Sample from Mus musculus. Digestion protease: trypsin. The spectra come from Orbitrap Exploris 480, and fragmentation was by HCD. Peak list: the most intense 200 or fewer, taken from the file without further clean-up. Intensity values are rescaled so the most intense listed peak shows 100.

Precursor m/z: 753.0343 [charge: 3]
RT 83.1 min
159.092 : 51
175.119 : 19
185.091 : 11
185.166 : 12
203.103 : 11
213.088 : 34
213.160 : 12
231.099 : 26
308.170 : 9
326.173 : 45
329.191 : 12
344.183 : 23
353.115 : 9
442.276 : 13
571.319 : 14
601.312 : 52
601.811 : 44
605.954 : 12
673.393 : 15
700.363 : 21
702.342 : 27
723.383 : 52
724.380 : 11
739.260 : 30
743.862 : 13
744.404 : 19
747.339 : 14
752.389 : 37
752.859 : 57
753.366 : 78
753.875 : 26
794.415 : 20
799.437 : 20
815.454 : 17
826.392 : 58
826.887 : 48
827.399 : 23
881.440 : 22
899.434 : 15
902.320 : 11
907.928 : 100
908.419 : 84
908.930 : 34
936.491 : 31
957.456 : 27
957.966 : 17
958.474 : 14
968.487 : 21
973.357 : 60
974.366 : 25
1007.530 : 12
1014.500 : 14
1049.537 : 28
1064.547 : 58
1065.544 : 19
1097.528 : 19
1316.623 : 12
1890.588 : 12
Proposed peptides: {"ETLVYFTSDHGAHVEELGPR": "very strong, 99%"}
Formula: C100H149N27O33; Calculated monoisotopic mass: 2256.0811 Da; Explained intensity: 49%; Bonds covered: 16 of 19; Source protein: Steryl-sulfatase (Sts, P50427); Protein positions: 342-361; Species: Mus musculus
Fragment matches: 175.12 [y1] | 185.17 [int. LV-CO] | 203.10 [a2] | 213.09 [b2-H2O] | 213.16 [int. LV] | 231.10 [b2] | 308.17 [int. AHV] | 326.17 [b3-H2O] | 329.19 [y3] | 344.18 [b3] | 442.28 [y4] | 571.32 [y5] | 601.31 [y11^2] | 601.81 [y11^2 iso1] | 700.36 [y6] | 702.34 [y13^2] | 743.86 [y14-H2O^2] | 799.44 [y7] | 826.39 [y15^2] | 826.89 [y15^2 iso1] | 907.93 [y16^2] | 936.49 [y8] | 957.46 [y17^2] | 957.97 [y17^2 iso1] | 958.47 [y17^2 iso2] | 1007.53 [y9] | 1064.55 [y10] | 1065.54 [y10 iso1] | 1316.62 [y12]